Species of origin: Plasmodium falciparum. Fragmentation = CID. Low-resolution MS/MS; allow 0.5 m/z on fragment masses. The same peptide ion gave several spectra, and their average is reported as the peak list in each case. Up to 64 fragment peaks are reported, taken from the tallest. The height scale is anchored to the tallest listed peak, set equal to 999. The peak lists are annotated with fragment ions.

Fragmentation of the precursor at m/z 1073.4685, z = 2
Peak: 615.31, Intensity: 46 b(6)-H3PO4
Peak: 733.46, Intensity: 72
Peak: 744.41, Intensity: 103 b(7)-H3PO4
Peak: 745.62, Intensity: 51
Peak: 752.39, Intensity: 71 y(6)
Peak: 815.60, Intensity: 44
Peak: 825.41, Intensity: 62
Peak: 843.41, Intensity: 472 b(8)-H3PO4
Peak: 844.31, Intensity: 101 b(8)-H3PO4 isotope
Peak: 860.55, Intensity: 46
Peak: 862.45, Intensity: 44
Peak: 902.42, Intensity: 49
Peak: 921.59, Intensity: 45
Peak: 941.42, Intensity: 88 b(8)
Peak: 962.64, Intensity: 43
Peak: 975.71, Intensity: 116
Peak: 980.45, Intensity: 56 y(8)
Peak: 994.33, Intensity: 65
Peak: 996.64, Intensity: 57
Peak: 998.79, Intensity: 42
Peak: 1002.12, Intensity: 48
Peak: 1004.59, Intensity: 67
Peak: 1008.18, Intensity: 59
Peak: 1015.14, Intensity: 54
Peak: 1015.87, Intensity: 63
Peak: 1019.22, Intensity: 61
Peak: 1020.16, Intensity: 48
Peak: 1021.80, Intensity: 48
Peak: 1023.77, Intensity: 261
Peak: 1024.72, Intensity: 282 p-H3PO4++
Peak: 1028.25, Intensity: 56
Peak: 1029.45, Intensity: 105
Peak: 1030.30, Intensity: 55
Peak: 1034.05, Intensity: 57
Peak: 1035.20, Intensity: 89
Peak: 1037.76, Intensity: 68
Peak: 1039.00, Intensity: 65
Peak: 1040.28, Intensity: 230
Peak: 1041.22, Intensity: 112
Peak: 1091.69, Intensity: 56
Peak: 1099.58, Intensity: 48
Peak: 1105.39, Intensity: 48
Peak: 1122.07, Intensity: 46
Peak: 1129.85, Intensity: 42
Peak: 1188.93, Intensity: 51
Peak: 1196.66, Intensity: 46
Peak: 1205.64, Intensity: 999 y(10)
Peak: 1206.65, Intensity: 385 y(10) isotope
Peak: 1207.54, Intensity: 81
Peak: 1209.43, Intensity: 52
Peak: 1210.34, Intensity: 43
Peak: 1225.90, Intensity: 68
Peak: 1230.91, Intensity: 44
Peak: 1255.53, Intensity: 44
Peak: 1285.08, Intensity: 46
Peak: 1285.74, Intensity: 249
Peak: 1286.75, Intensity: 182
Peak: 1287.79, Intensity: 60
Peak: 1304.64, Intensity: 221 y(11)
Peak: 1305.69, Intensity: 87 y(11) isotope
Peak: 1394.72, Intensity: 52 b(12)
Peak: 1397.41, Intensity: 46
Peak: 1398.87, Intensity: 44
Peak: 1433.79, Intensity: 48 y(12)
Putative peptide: MLDS[+79.9663]DAEVPQEVLAEYEK, 90%
Monoisotopic mass: 2144.9225 Da
Matched intensity: 46%
Bond coverage: 5 of 17